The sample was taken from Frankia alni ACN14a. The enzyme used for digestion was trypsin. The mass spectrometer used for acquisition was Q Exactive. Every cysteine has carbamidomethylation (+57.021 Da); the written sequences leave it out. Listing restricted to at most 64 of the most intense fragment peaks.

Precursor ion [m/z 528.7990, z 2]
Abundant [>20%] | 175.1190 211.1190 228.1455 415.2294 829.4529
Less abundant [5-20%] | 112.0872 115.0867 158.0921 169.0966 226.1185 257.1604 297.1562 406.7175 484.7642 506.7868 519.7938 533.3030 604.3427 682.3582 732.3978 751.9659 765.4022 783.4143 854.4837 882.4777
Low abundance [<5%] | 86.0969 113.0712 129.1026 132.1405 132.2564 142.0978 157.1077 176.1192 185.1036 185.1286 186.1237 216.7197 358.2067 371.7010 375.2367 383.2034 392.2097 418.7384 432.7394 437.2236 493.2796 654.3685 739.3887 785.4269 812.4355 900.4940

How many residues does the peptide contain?
10 amino acid residues.

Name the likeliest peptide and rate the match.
{"ARPQASATVR": 0.99}

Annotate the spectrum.
112.0872,Imm-R-NH3
157.1077,y1-H2O
158.0921,y1-NH3
175.1190,y1
211.1190,b2-NH3
226.1185,int. PQ
228.1455,b2
257.1604,y2-NH3
297.1562,int. PQA
358.2067,y3-NH3
375.2367,y3
383.2034,b8-H2O^2
392.2097,b8^2
406.7175,y8-NH3^2
415.2294,y8^2
432.7394,b9-H2O^2
484.7642,y9-NH3^2
493.2796,y9^2
519.7938,parent-H2O^2
533.3030,y5
604.3427,y6
654.3685,a7
682.3582,b7
732.3978,y7
765.4022,b8-H2O
783.4143,b8
812.4355,y8-NH3
829.4529,y8
854.4837,a9
882.4777,b9

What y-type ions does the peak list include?
y1, y3, y5, y6, y7, y8 and y9.

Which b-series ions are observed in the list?
b2, b7, b8 and b9.

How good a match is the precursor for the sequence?
The calculated m/z is 528.7991, so the error is -0.1 ppm.

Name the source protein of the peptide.
Pyridoxamine 5'-phosphate oxidase N-terminal domain-containing protein (FRAAL3662, Q0RJK7), residues 64 to 73.